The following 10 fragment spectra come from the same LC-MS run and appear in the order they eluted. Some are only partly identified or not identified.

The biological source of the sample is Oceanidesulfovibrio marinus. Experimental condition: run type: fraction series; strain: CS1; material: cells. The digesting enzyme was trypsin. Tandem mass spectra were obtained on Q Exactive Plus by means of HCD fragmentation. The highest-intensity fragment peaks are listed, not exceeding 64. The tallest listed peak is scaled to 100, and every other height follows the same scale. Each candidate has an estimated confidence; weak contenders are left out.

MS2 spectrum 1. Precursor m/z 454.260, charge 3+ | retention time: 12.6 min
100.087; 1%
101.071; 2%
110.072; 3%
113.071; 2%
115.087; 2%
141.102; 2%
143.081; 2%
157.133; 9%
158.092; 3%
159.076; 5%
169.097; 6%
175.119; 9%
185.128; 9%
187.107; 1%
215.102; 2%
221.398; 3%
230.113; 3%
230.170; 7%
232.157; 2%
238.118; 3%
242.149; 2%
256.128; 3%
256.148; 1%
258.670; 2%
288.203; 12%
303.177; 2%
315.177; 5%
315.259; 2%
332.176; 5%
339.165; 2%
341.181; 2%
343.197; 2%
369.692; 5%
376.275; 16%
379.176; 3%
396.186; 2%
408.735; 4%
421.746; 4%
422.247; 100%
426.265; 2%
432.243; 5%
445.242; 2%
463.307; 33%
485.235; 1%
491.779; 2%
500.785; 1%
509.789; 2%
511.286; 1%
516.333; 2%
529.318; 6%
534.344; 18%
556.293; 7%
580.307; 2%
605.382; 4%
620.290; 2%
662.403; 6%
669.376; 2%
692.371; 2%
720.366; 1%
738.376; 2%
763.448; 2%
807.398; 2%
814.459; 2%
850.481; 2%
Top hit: IAGTPASTGAASK(tmt), probability 0.99
Calculated mass: 1359.7561 Da
Bond coverage: 10 of 12
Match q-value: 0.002
From protein: Bacterioferritin (DQK91_16975, A0A6P1ZEG7)
Taxon: Oceanidesulfovibrio marinus
Peak labels:
100.087; 1% "unassigned"
101.071; 2% "unassigned"
110.072; 3% "unassigned"
113.071; 2% "unassigned"
115.087; 2% "internal-AA-CO"
141.102; 2% "internal-PA-CO"
143.081; 2% "internal-AA"
157.133; 9% "a2"
158.092; 3% "unassigned"
159.076; 5% "internal-GT"
169.097; 6% "internal-PA"
175.119; 9% "unassigned"
185.128; 9% "b2"
187.107; 1% "unassigned"
215.102; 2% "unassigned"
221.398; 3% "unassigned"
230.113; 3% "internal-AGT"
230.170; 7% "intact tag"
232.157; 2% "y2²⁺"
238.118; 3% "internal-GTP-H2O"
242.149; 2% "b3"
256.128; 3% "internal-GTP"
256.148; 1% "unassigned"
258.670; 2% "y3-H2O²⁺"
288.203; 12% "unassigned"
303.177; 2% "unassigned"
315.177; 5% "unassigned"
315.259; 2% "unassigned"
332.176; 5% "unassigned"
339.165; 2% "unassigned"
341.181; 2% "unassigned"
343.197; 2% "b4"
369.692; 5% "unassigned"
376.275; 16% "y1"
379.176; 3% "unassigned"
396.186; 2% "unassigned"
408.735; 4% "unassigned"
421.746; 4% "unassigned"
422.247; 100% "unassigned"
426.265; 2% "unassigned"
432.243; 5% "unassigned"
445.242; 2% "unassigned"
463.307; 33% "y2"
485.235; 1% "internal-PASTGA"
491.779; 2% "unassigned"
500.785; 1% "y9-H2O²⁺"
509.789; 2% "y9²⁺"
511.286; 1% "b6"
516.333; 2% "y3-H2O"
529.318; 6% "unassigned"
534.344; 18% "y3"
556.293; 7% "unassigned"
580.307; 2% "b7-H2O"
605.382; 4% "y4"
620.290; 2% "unassigned"
662.403; 6% "y5"
669.376; 2% "unassigned"
692.371; 2% "unassigned"
720.366; 1% "unassigned"
738.376; 2% "b9-H2O"
763.448; 2% "y6"
807.398; 2% "unassigned"
814.459; 2% "unassigned"
850.481; 2% "y7"

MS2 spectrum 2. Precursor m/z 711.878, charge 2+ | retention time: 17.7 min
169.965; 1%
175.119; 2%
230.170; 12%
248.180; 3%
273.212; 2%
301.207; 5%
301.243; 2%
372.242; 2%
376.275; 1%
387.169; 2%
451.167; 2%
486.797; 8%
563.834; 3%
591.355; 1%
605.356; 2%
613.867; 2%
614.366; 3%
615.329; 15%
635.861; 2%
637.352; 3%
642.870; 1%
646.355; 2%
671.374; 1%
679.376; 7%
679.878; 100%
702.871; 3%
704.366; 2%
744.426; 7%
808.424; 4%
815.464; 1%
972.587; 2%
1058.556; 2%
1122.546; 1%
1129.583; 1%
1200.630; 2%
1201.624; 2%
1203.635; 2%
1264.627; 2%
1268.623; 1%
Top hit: (tmt)-AAQDK(tmt)PGM(ox)M, probability 0.95
Calculated mass: 1421.7413 Da
Bond coverage: 6 of 8
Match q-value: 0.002
Peak labels:
169.965; 1% "unassigned"
175.119; 2% "unassigned"
230.170; 12% "intact tag"
248.180; 3% "unassigned"
273.212; 2% "a1"
301.207; 5% "b1"
301.243; 2% "unassigned"
372.242; 2% "b2"
376.275; 1% "unassigned"
387.169; 2% "y4-CH4SO"
451.167; 2% "y4"
486.797; 8% "b5²⁺"
563.834; 3% "b7²⁺"
591.355; 1% "unassigned"
605.356; 2% "unassigned"
613.867; 2% "unassigned"
614.366; 3% "unassigned"
615.329; 15% "b4"
635.861; 2% "unassigned"
637.352; 3% "b8²⁺"
642.870; 1% "unassigned"
646.355; 2% "unassigned"
671.374; 1% "unassigned"
679.376; 7% "unassigned"
679.878; 100% "p-CH4SO²⁺"
702.871; 3% "p-H2O²⁺"
704.366; 2% "unassigned"
744.426; 7% "y5-CH4SO"
808.424; 4% "y5"
815.464; 1% "unassigned"
972.587; 2% "b5"
1058.556; 2% "y8-CH4SO"
1122.546; 1% "y8"
1129.583; 1% "unassigned"
1200.630; 2% "unassigned"
1201.624; 2% "unassigned"
1203.635; 2% "unassigned"
1264.627; 2% "unassigned"
1268.623; 1% "unassigned"

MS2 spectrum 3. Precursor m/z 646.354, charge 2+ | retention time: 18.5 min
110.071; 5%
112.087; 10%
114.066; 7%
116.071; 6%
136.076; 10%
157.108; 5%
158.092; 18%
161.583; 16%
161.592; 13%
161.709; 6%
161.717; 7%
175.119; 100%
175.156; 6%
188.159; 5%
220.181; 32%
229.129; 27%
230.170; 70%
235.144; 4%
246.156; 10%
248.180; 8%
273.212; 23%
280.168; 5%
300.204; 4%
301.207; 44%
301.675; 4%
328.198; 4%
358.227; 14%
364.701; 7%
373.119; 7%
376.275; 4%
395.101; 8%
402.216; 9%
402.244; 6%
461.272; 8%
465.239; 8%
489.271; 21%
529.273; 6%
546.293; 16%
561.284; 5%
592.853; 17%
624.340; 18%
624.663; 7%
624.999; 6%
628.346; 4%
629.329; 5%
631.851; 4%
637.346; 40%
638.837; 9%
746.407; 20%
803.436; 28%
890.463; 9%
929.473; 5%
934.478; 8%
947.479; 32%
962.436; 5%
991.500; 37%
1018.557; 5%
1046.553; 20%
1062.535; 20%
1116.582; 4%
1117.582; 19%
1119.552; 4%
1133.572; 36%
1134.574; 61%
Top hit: (tmt)-AGMGTVGSGVAR, probability 0.99
Calculated mass: 1290.6917 Da
Bond coverage: 10 of 11
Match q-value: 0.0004
Peak labels:
110.071; 5% "unassigned"
112.087; 10% "imm. R-NH3"
114.066; 7% "unassigned"
116.071; 6% "unassigned"
136.076; 10% "unassigned"
157.108; 5% "y1-H2O"
158.092; 18% "y1-NH3"
161.583; 16% "unassigned"
161.592; 13% "unassigned"
161.709; 6% "unassigned"
161.717; 7% "unassigned"
175.119; 100% "y1"
175.156; 6% "unassigned"
188.159; 5% "unassigned"
220.181; 32% "unassigned"
229.129; 27% "y2-NH3"
230.170; 70% "intact tag"
235.144; 4% "unassigned"
246.156; 10% "y2"
248.180; 8% "unassigned"
273.212; 23% "a1"
280.168; 5% "unassigned"
300.204; 4% "unassigned"
301.207; 44% "b1"
301.675; 4% "unassigned"
328.198; 4% "y3-NH3"
358.227; 14% "b2"
364.701; 7% "y8-H2O²⁺"
373.119; 7% "unassigned"
376.275; 4% "unassigned"
395.101; 8% "unassigned"
402.216; 9% "y9²⁺"
402.244; 6% "y4"
461.272; 8% "a3"
465.239; 8% "unassigned"
489.271; 21% "b3"
529.273; 6% "y6-NH3"
546.293; 16% "b4"
561.284; 5% "unassigned"
592.853; 17% "unassigned"
624.340; 18% "unassigned"
624.663; 7% "unassigned"
624.999; 6% "unassigned"
628.346; 4% "y7-NH3"
629.329; 5% "b5-H2O"
631.851; 4% "unassigned"
637.346; 40% "p-H2O²⁺"
638.837; 9% "unassigned"
746.407; 20% "b6"
803.436; 28% "b7"
890.463; 9% "b8"
929.473; 5% "b9-H2O"
934.478; 8% "y10"
947.479; 32% "b9"
962.436; 5% "unassigned"
991.500; 37% "y11"
1018.557; 5% "a10"
1046.553; 20% "b10"
1062.535; 20% "unassigned"
1116.582; 4% "unassigned"
1117.582; 19% "b11"
1119.552; 4% "unassigned"
1133.572; 36% "unassigned"
1134.574; 61% "unassigned"

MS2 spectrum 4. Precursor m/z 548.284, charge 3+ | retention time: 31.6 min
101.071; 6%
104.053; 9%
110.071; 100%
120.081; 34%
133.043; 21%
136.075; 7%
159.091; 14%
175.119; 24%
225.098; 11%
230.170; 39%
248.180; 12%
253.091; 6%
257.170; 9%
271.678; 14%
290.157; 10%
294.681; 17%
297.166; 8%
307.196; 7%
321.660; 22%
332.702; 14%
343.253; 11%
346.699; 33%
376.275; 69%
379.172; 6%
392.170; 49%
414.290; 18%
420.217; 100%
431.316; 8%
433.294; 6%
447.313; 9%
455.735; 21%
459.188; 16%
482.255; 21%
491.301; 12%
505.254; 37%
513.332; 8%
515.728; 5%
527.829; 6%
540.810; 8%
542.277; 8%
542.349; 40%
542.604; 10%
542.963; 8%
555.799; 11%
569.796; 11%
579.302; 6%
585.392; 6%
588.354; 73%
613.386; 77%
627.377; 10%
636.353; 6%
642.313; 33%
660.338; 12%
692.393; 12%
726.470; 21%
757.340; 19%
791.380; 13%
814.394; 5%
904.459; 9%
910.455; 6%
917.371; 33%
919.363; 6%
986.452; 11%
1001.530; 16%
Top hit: (tmt)-LAQAIC(cam)DHLGC(cam)R, probability 0.99
Calculated mass: 1641.8282 Da
Bond coverage: 10 of 11
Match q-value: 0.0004
From protein: Ribose-phosphate pyrophosphokinase (prs, A0A6P1ZM53)
Taxon: Oceanidesulfovibrio marinus
Peak labels:
101.071; 6% "imm. Q"
104.053; 9% "unassigned"
110.071; 100% "imm. H"
120.081; 34% "unassigned"
133.043; 21% "imm. C(cam)"
136.075; 7% "unassigned"
159.091; 14% "unassigned"
175.119; 24% "y1"
225.098; 11% "internal-DH-CO"
230.170; 39% "intact tag"
248.180; 12% "unassigned"
253.091; 6% "internal-DH"
257.170; 9% "unassigned"
271.678; 14% "unassigned"
290.157; 10% "unassigned"
294.681; 17% "unassigned"
297.166; 8% "unassigned"
307.196; 7% "unassigned"
321.660; 22% "y5²⁺"
332.702; 14% "unassigned"
343.253; 11% "b1"
346.699; 33% "unassigned"
376.275; 69% "unassigned"
379.172; 6% "y6²⁺"
392.170; 49% "y3"
414.290; 18% "b2"
420.217; 100% "unassigned"
431.316; 8% "unassigned"
433.294; 6% "unassigned"
447.313; 9% "unassigned"
455.735; 21% "unassigned"
459.188; 16% "y7²⁺"
482.255; 21% "unassigned"
491.301; 12% "unassigned"
505.254; 37% "y4"
513.332; 8% "unassigned"
515.728; 5% "y8²⁺"
527.829; 6% "unassigned"
540.810; 8% "unassigned"
542.277; 8% "p-H2O³⁺"
542.349; 40% "b3"
542.604; 10% "p-NH3³⁺"
542.963; 8% "unassigned"
555.799; 11% "unassigned"
569.796; 11% "b8²⁺"
579.302; 6% "unassigned"
585.392; 6% "a4"
588.354; 73% "unassigned"
613.386; 77% "b4"
627.377; 10% "unassigned"
636.353; 6% "unassigned"
642.313; 33% "y5"
660.338; 12% "unassigned"
692.393; 12% "unassigned"
726.470; 21% "b5"
757.340; 19% "y6"
791.380; 13% "unassigned"
814.394; 5% "unassigned"
904.459; 9% "unassigned"
910.455; 6% "unassigned"
917.371; 33% "y7"
919.363; 6% "unassigned"
986.452; 11% "unassigned"
1001.530; 16% "b7"

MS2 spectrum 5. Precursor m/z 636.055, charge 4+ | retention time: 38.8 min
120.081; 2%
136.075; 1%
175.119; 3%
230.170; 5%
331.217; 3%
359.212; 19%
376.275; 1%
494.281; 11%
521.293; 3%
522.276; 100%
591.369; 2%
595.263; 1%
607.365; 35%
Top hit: (tmt)-EAGHTMDM(ox)APVEEFYVVSQR, probability 0.30 / (tmt)-EAGHTM(ox)DMAPVEEFYVVSQR, probability 0.30
Too few site-determining ions to place the modification firmly.
Peak labels, taking the likeliest candidate:
120.081; 2% "imm. F"
136.075; 1% "imm. Y"
175.119; 3% "y1"
230.170; 5% "intact tag"
331.217; 3% "a1"
359.212; 19% "b1"
376.275; 1% "unassigned"
494.281; 11% "unassigned"
521.293; 3% "unassigned"
522.276; 100% "unassigned"
591.369; 2% "unassigned"
595.263; 1% "b9²⁺"
607.365; 35% "unassigned"

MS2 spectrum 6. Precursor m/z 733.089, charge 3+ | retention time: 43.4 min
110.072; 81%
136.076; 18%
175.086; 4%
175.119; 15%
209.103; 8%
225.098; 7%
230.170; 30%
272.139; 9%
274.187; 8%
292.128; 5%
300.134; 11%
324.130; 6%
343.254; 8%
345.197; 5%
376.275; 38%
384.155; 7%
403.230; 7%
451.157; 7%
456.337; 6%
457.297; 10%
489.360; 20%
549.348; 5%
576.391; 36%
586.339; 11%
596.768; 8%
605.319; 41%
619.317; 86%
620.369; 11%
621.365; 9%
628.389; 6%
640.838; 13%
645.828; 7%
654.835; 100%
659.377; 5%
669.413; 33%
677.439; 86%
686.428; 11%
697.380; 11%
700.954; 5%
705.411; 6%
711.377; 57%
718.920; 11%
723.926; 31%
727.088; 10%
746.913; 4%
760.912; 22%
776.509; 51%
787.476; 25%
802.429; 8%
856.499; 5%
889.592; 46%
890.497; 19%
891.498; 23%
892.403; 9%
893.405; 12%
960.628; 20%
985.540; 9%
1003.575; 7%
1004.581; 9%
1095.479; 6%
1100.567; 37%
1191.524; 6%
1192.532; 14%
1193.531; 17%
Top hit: (tmt)-LLTETS(-h2o)EDHALVTSLK(tmt), probability 0.40 / (tmt)-LLTETSE(-h2o)DHALVTSLK(tmt), probability 0.25 / (tmt)-LLTETSED(-h2o)HALVTSLK(tmt), probability 0.20
Too few site-determining ions to place the modification firmly.
From protein: Pyruvate:ferredoxin oxidoreductase (nifJ, A0ABX6NC80)
Taxon: Oceanidesulfovibrio marinus
Peak labels, taking the likeliest candidate:
110.072; 81% "imm. H"
136.076; 18% "unassigned"
175.086; 4% "unassigned"
175.119; 15% "unassigned"
209.103; 8% "internal-HA"
225.098; 7% "unassigned"
230.170; 30% "intact tag"
272.139; 9% "unassigned"
274.187; 8% "unassigned"
292.128; 5% "unassigned"
300.134; 11% "unassigned"
324.130; 6% "internal-DHA"
343.254; 8% "b1"
345.197; 5% "unassigned"
376.275; 38% "y1"
384.155; 7% "unassigned"
403.230; 7% "unassigned"
451.157; 7% "internal-S(-h2o)EDH"
456.337; 6% "b2"
457.297; 10% "unassigned"
489.360; 20% "y2"
549.348; 5% "y8²⁺"
576.391; 36% "y3"
586.339; 11% "unassigned"
596.768; 8% "unassigned"
605.319; 41% "unassigned"
619.317; 86% "b9²⁺"
620.369; 11% "unassigned"
621.365; 9% "unassigned"
628.389; 6% "unassigned"
640.838; 13% "unassigned"
645.828; 7% "b10-H2O²⁺"
654.835; 100% "b10²⁺"
659.377; 5% "unassigned"
669.413; 33% "unassigned"
677.439; 86% "y4"
686.428; 11% "b4"
697.380; 11% "y11-NH3²⁺"
700.954; 5% "unassigned"
705.411; 6% "unassigned"
711.377; 57% "b11²⁺"
718.920; 11% "unassigned"
723.926; 31% "unassigned"
727.088; 10% "p-H2O³⁺"
746.913; 4% "unassigned"
760.912; 22% "b12²⁺"
776.509; 51% "y5"
787.476; 25% "b5"
802.429; 8% "b13-H2O²⁺"
856.499; 5% "b6"
889.592; 46% "y6"
890.497; 19% "unassigned"
891.498; 23% "unassigned"
892.403; 9% "unassigned"
893.405; 12% "unassigned"
960.628; 20% "y7"
985.540; 9% "b7"
1003.575; 7% "unassigned"
1004.581; 9% "unassigned"
1095.479; 6% "unassigned"
1100.567; 37% "b8"
1191.524; 6% "unassigned"
1192.532; 14% "unassigned"
1193.531; 17% "unassigned"

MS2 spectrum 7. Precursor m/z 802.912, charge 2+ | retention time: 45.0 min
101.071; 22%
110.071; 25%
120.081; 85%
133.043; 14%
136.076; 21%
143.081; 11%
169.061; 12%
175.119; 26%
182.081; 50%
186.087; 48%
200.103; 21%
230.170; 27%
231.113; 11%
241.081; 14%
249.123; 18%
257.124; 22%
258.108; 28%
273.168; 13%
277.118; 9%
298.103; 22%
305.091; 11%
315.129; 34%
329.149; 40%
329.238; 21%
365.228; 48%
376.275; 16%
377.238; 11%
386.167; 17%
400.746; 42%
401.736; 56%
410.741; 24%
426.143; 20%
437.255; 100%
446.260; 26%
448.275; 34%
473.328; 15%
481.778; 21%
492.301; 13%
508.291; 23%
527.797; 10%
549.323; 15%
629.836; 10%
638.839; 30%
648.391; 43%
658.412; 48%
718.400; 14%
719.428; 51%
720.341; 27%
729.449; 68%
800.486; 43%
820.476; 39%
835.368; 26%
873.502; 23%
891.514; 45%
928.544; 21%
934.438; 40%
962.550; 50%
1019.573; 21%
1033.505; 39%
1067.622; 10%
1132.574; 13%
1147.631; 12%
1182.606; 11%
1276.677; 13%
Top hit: (tmt)-VYGVATAAGQEFY, probability 0.99
Calculated mass: 1603.8085 Da
Bond coverage: 12 of 12
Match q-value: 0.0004
From protein: Uncharacterized protein (DQK91_06875, A0A6P1ZLS8)
Taxon: Oceanidesulfovibrio marinus
Peak labels:
101.071; 22% "imm. Q"
110.071; 25% "unassigned"
120.081; 85% "imm. F"
133.043; 14% "unassigned"
136.076; 21% "imm. Y"
143.081; 11% "unassigned"
169.061; 12% "unassigned"
175.119; 26% "unassigned"
182.081; 50% "y1"
186.087; 48% "unassigned"
200.103; 21% "internal-AAG"
230.170; 27% "intact tag"
231.113; 11% "unassigned"
241.081; 14% "unassigned"
249.123; 18% "unassigned"
257.124; 22% "internal-AGQ"
258.108; 28% "unassigned"
273.168; 13% "unassigned"
277.118; 9% "unassigned"
298.103; 22% "unassigned"
305.091; 11% "unassigned"
315.129; 34% "internal-GQE"
329.149; 40% "y2"
329.238; 21% "b1"
365.228; 48% "unassigned"
376.275; 16% "unassigned"
377.238; 11% "unassigned"
386.167; 17% "internal-AGQE"
400.746; 42% "unassigned"
401.736; 56% "unassigned"
410.741; 24% "unassigned"
426.143; 20% "unassigned"
437.255; 100% "unassigned"
446.260; 26% "unassigned"
448.275; 34% "unassigned"
473.328; 15% "unassigned"
481.778; 21% "unassigned"
492.301; 13% "b2"
508.291; 23% "unassigned"
527.797; 10% "unassigned"
549.323; 15% "b3"
629.836; 10% "unassigned"
638.839; 30% "unassigned"
648.391; 43% "b4"
658.412; 48% "unassigned"
718.400; 14% "unassigned"
719.428; 51% "b5"
720.341; 27% "unassigned"
729.449; 68% "unassigned"
800.486; 43% "unassigned"
820.476; 39% "b6"
835.368; 26% "unassigned"
873.502; 23% "b7-H2O"
891.514; 45% "b7"
928.544; 21% "unassigned"
934.438; 40% "unassigned"
962.550; 50% "b8"
1019.573; 21% "b9"
1033.505; 39% "unassigned"
1067.622; 10% "unassigned"
1132.574; 13% "unassigned"
1147.631; 12% "b10"
1182.606; 11% "unassigned"
1276.677; 13% "b11"

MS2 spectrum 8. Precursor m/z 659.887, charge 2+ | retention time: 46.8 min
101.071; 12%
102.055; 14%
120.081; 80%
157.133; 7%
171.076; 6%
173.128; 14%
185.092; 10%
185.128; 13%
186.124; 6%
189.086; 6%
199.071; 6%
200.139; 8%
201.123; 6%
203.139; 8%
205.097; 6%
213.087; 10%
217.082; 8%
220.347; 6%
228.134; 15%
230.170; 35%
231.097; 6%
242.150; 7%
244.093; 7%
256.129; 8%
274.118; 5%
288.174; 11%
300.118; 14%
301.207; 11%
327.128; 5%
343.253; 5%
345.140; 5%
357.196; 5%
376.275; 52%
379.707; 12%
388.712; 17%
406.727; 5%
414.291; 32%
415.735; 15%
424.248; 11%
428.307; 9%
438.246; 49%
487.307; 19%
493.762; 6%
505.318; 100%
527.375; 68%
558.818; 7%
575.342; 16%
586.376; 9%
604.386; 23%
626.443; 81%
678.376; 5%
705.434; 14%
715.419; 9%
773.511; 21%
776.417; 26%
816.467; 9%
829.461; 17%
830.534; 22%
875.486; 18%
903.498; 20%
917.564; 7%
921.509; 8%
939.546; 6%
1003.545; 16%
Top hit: (tmt)-VVM(ox)SNVQLAL, probability 0.85
Calculated mass: 1317.7529 Da
Bond coverage: 6 of 9
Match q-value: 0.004
From protein: Adenylosuccinate lyase (DQK91_02565, A0A6P1ZM09)
Taxon: Oceanidesulfovibrio marinus
Peak labels:
101.071; 12% "imm. Q"
102.055; 14% "unassigned"
120.081; 80% "unassigned"
157.133; 7% "unassigned"
171.076; 6% "unassigned"
173.128; 14% "unassigned"
185.092; 10% "unassigned"
185.128; 13% "y2-H2O"
186.124; 6% "unassigned"
189.086; 6% "unassigned"
199.071; 6% "unassigned"
200.139; 8% "unassigned"
201.123; 6% "unassigned"
203.139; 8% "y2"
205.097; 6% "unassigned"
213.087; 10% "unassigned"
217.082; 8% "unassigned"
220.347; 6% "unassigned"
228.134; 15% "unassigned"
230.170; 35% "intact tag"
231.097; 6% "unassigned"
242.150; 7% "unassigned"
244.093; 7% "unassigned"
256.129; 8% "unassigned"
274.118; 5% "unassigned"
288.174; 11% "unassigned"
300.118; 14% "unassigned"
301.207; 11% "unassigned"
327.128; 5% "unassigned"
343.253; 5% "unassigned"
345.140; 5% "unassigned"
357.196; 5% "unassigned"
376.275; 52% "unassigned"
379.707; 12% "unassigned"
388.712; 17% "unassigned"
406.727; 5% "unassigned"
414.291; 32% "unassigned"
415.735; 15% "unassigned"
424.248; 11% "unassigned"
428.307; 9% "b2"
438.246; 49% "unassigned"
487.307; 19% "unassigned"
493.762; 6% "unassigned"
505.318; 100% "unassigned"
527.375; 68% "unassigned"
558.818; 7% "unassigned"
575.342; 16% "b3"
586.376; 9% "unassigned"
604.386; 23% "unassigned"
626.443; 81% "unassigned"
678.376; 5% "unassigned"
705.434; 14% "unassigned"
715.419; 9% "unassigned"
773.511; 21% "unassigned"
776.417; 26% "b5"
816.467; 9% "unassigned"
829.461; 17% "unassigned"
830.534; 22% "unassigned"
875.486; 18% "b6"
903.498; 20% "unassigned"
917.564; 7% "unassigned"
921.509; 8% "unassigned"
939.546; 6% "b7-CH4SO"
1003.545; 16% "b7"

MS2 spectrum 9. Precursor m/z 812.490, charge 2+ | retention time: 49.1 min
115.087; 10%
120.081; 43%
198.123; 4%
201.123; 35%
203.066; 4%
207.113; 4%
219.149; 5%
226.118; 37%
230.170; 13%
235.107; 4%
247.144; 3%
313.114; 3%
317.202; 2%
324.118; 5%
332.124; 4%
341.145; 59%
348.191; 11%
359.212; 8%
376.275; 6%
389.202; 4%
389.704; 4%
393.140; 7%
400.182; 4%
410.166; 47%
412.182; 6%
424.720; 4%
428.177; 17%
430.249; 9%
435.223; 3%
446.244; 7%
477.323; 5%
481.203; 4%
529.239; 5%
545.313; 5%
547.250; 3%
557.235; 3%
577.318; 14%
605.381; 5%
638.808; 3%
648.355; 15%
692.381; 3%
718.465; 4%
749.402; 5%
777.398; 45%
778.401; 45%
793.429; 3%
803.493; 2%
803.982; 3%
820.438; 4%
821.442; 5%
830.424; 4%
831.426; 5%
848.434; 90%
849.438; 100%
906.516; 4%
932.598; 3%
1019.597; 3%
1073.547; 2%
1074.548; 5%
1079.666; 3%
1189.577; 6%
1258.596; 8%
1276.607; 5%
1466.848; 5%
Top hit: (tmt)-SEVFTLLQTK(tmt), probability 0.90
Calculated mass: 1622.9649 Da
Bond coverage: 9 of 9
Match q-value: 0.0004
From protein: C4-dicarboxylate ABC transporter (DQK91_02275, A0A6P1ZQB6)
Taxon: Oceanidesulfovibrio marinus
Peak labels:
115.087; 10% "unassigned"
120.081; 43% "imm. F"
198.123; 4% "unassigned"
201.123; 35% "unassigned"
203.066; 4% "unassigned"
207.113; 4% "unassigned"
219.149; 5% "unassigned"
226.118; 37% "unassigned"
230.170; 13% "intact tag"
235.107; 4% "unassigned"
247.144; 3% "unassigned"
313.114; 3% "unassigned"
317.202; 2% "b1"
324.118; 5% "unassigned"
332.124; 4% "unassigned"
341.145; 59% "unassigned"
348.191; 11% "unassigned"
359.212; 8% "unassigned"
376.275; 6% "y1"
389.202; 4% "unassigned"
389.704; 4% "unassigned"
393.140; 7% "unassigned"
400.182; 4% "unassigned"
410.166; 47% "unassigned"
412.182; 6% "unassigned"
424.720; 4% "unassigned"
428.177; 17% "unassigned"
430.249; 9% "unassigned"
435.223; 3% "unassigned"
446.244; 7% "b2"
477.323; 5% "y2"
481.203; 4% "unassigned"
529.239; 5% "unassigned"
545.313; 5% "b3"
547.250; 3% "unassigned"
557.235; 3% "unassigned"
577.318; 14% "unassigned"
605.381; 5% "y3"
638.808; 3% "unassigned"
648.355; 15% "unassigned"
692.381; 3% "b4"
718.465; 4% "y4"
749.402; 5% "unassigned"
777.398; 45% "unassigned"
778.401; 45% "unassigned"
793.429; 3% "b5"
803.493; 2% "unassigned"
803.982; 3% "p-NH3²⁺"
820.438; 4% "unassigned"
821.442; 5% "unassigned"
830.424; 4% "unassigned"
831.426; 5% "unassigned"
848.434; 90% "unassigned"
849.438; 100% "unassigned"
906.516; 4% "b6"
932.598; 3% "y6"
1019.597; 3% "b7"
1073.547; 2% "unassigned"
1074.548; 5% "unassigned"
1079.666; 3% "y7"
1189.577; 6% "unassigned"
1258.596; 8% "unassigned"
1276.607; 5% "unassigned"
1466.848; 5% "unassigned"

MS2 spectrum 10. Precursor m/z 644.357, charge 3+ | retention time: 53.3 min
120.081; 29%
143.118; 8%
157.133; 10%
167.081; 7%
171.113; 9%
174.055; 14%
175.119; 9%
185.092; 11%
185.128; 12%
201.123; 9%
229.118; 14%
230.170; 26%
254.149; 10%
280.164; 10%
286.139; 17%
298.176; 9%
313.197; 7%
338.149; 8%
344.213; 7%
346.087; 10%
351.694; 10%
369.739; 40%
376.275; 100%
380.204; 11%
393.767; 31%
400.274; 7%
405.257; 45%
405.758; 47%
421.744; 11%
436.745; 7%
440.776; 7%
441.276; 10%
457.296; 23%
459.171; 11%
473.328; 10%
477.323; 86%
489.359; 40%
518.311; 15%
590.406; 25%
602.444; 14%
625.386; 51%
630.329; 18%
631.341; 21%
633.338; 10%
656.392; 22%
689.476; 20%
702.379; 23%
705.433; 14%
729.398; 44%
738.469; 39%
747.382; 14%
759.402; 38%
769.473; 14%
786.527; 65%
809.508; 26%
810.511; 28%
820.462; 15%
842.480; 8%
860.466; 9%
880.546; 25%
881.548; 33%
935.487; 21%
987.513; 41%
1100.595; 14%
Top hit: (tmt)-DEVGVLASALNN(deam)MVLR, probability 0.85
Calculated mass: 1930.0397 Da
Bond coverage: 8 of 15
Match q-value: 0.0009
Peak labels:
120.081; 29% "unassigned"
143.118; 8% "unassigned"
157.133; 10% "unassigned"
167.081; 7% "unassigned"
171.113; 9% "unassigned"
174.055; 14% "unassigned"
175.119; 9% "y1"
185.092; 11% "unassigned"
185.128; 12% "unassigned"
201.123; 9% "unassigned"
229.118; 14% "unassigned"
230.170; 26% "intact tag"
254.149; 10% "unassigned"
280.164; 10% "unassigned"
286.139; 17% "unassigned"
298.176; 9% "unassigned"
313.197; 7% "unassigned"
338.149; 8% "unassigned"
344.213; 7% "unassigned"
346.087; 10% "unassigned"
351.694; 10% "unassigned"
369.739; 40% "unassigned"
376.275; 100% "unassigned"
380.204; 11% "unassigned"
393.767; 31% "unassigned"
400.274; 7% "unassigned"
405.257; 45% "unassigned"
405.758; 47% "unassigned"
421.744; 11% "unassigned"
436.745; 7% "unassigned"
440.776; 7% "unassigned"
441.276; 10% "unassigned"
457.296; 23% "unassigned"
459.171; 11% "unassigned"
473.328; 10% "unassigned"
477.323; 86% "unassigned"
489.359; 40% "unassigned"
518.311; 15% "y4"
590.406; 25% "unassigned"
602.444; 14% "unassigned"
625.386; 51% "unassigned"
630.329; 18% "b4"
631.341; 21% "unassigned"
633.338; 10% "y5"
656.392; 22% "unassigned"
689.476; 20% "unassigned"
702.379; 23% "unassigned"
705.433; 14% "unassigned"
729.398; 44% "b5"
738.469; 39% "unassigned"
747.382; 14% "y6"
759.402; 38% "unassigned"
769.473; 14% "unassigned"
786.527; 65% "unassigned"
809.508; 26% "unassigned"
810.511; 28% "unassigned"
820.462; 15% "unassigned"
842.480; 8% "b6"
860.466; 9% "y7"
880.546; 25% "unassigned"
881.548; 33% "unassigned"
935.487; 21% "unassigned"
987.513; 41% "unassigned"
1100.595; 14% "unassigned"